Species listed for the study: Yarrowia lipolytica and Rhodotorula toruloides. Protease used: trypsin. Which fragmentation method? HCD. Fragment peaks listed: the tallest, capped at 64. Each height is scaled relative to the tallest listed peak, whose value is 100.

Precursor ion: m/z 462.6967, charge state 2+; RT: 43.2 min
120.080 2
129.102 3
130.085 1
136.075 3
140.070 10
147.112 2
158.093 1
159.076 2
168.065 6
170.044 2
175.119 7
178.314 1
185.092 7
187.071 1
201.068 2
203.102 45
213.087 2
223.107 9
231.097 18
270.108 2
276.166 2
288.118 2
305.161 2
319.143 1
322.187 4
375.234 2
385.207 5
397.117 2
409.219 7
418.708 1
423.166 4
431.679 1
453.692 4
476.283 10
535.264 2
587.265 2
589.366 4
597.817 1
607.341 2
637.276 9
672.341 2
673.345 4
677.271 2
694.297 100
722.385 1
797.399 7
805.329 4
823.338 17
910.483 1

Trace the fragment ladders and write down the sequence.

Given a precursor m/z of 462.6967 and a charge of 2+, the neutral mass equals 923.379 Da.

y series, C-terminal end first, starting from the mass of water plus a proton (19.018):
y1 175.119: +156.101 = R
y2 322.187: +147.068 = F
y3 409.219: +87.032 = S
y4 637.276: +228.057 = C(+125.05)
y5 694.297: +57.021 = G
y6 823.338: +129.041 = E
From: last y ion; to: whole peptide (MH+); difference: 101.05 = T

In the b series, reading runs from the N-terminus and begins at a proton (1.007):
b2 231.097: +230.090 = perhaps E + T, or M + V (order unknown)
b3 288.118: +57.021 = G

The match is TEGC(+125.05)SFR (calculated mass 923.381 Da).

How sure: 0.99
Interpreted peaks:
120.080 → immonium F
158.093 → y1-NH3
159.076 → internal EG-CO
175.119 → y1
187.071 → internal EG
203.102 → a2
213.087 → b2-H2O
231.097 → b2
270.108 → b3-H2O
288.118 → b3
305.161 → y2-NH3
319.143 → y4++
322.187 → y2
409.219 → y3
453.692 → p-H2O++
637.276 → y4
677.271 → y5-NH3
694.297 → y5
805.329 → y6-H2O
823.338 → y6